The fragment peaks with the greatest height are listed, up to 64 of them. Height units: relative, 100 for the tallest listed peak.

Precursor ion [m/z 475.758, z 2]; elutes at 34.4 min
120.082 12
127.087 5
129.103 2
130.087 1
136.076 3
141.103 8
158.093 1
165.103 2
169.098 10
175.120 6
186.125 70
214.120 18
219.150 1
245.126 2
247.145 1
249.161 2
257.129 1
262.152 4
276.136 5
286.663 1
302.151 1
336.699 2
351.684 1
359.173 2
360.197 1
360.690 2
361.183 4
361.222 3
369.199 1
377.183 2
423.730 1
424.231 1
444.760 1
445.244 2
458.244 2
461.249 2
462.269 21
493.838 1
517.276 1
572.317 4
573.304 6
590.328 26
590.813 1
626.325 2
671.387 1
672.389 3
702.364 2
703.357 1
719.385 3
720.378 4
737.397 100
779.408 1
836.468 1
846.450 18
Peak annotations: 175.120 y1; 262.152 y2; 361.222 y3; 462.269 y4; 590.328 y5; 737.397 y6; 369.199 y6^2+; 836.468 y7; 214.120 b2; 158.093 y1-17; 245.126 y2-17; 445.244 y4-17; 572.317 y5-18; 573.304 y5-17; 286.663 y5-18^2+; 719.385 y6-18; 720.378 y6-17; 360.197 y6-18^2+; 360.690 y6-17^2+; 186.125 a2; 219.150 VF-28 internal; 247.145 VF internal; 276.136 FQ internal; 359.173 FQT-18 internal; 377.183 FQT internal; 120.082 F immonium
Peptide call: NVFQTVSR
Est. probability: 0.99
Molecular formula: C41H67N13O13; Share of listed intensity explained: 78%; Bonds covered: 7 of 7; Protein match: Tyrosine-protein phosphatase non-receptor type 9 (PTPN9, P43378); Location: 542-549; Protein's organism: Homo sapiens

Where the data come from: Species sampled: Homo sapiens. MS2 fragmentation method: HCD.